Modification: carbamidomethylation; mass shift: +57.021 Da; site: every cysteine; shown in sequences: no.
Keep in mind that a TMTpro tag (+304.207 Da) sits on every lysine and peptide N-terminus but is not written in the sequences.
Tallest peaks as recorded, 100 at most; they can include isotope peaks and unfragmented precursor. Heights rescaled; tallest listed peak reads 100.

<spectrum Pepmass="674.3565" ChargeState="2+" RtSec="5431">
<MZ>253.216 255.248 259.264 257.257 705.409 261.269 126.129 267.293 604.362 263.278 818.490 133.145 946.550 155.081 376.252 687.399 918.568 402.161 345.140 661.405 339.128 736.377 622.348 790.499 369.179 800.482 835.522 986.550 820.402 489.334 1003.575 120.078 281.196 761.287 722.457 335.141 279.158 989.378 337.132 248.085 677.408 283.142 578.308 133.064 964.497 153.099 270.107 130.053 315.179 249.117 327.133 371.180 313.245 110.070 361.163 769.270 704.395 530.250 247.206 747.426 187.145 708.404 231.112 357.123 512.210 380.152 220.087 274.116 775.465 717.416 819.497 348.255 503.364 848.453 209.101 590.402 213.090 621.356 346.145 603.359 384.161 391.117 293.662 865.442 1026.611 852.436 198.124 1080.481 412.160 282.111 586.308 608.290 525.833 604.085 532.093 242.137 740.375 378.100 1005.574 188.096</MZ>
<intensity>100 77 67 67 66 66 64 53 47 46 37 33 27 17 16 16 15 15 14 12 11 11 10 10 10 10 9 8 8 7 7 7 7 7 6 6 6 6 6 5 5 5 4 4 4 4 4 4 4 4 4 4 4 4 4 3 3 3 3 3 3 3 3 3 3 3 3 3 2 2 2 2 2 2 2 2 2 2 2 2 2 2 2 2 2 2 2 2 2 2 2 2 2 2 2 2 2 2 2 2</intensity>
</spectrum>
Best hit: AIDTLQGPDN (prob. 99%)
Modified residues: only the fixed ones
Calculated mass: 1346.7002 Da
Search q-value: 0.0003
Neutral mass: 1346.698 Da
Specificity: one end was not made by the enzyme
Stretches of unproven order: D9-N10
Assigned peaks: b4 at 705.41; tag reporter at 126.13; b3 at 604.36; b5 at 818.49; tag reporter at 133.15; b6 at 946.55; b1 at 376.25; b4-H2O at 687.40; y4 at 402.16; y3 at 345.14; a5 at 790.50; b5-H2O at 800.48; b7-NH3 at 986.55; b2 at 489.33; b7 at 1003.58; y2 at 248.09; int QGP at 283.14; int GPD at 270.11; y3-H2O at 327.13; y5-H2O at 512.21; b5 isotope at 819.50; a1 at 348.26; y3 isotope at 346.15

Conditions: The sample derives from Cricetulus griseus. Experimental condition: run type: fraction series; strain: CHO-K1 GS; material: cells; extract: tryptic peptides, high pH reversed-phase fraction; fraction: fraction 1. Digestion protease: trypsin. Spectrometer: timsTOF Pro.